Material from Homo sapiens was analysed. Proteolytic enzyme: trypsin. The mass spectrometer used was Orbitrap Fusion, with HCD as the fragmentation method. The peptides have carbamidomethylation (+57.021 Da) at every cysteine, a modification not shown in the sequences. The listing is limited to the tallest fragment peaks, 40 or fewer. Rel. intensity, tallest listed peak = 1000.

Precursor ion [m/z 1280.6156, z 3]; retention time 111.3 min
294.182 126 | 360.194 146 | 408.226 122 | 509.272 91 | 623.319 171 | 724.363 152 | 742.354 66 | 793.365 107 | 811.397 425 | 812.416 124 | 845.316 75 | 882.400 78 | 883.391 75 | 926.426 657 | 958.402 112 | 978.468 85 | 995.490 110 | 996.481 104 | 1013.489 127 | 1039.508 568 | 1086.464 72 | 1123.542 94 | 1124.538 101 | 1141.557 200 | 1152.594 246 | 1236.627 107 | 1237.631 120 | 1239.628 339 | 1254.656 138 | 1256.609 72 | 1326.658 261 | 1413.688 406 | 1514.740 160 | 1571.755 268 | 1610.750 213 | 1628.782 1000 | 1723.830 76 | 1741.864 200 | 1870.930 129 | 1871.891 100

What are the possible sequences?
YTIYNSTGIQIGAYNYM[Oxidation]EIGGTSSSLLDSTNTNFK 99%

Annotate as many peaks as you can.
294.182 y2, 360.194 b3-H2O, 408.226 y3, 509.272 y4, 623.319 y5, 724.363 y6, 811.397 y7, 882.400 b8-H2O, 883.391 b8-NH3, 926.426 y8, 995.490 b9-H2O, 996.481 b9-NH3, 1013.489 b9, 1039.508 y9, 1123.542 b10-H2O, 1124.538 b10-NH3, 1141.557 b10, 1152.594 y10, 1236.627 b11-H2O, 1237.631 b11-H2O isotope, 1239.628 y11, 1326.658 y12, 1413.688 y13, 1514.740 y14, 1571.755 y15, 1628.782 y16, 1741.864 y17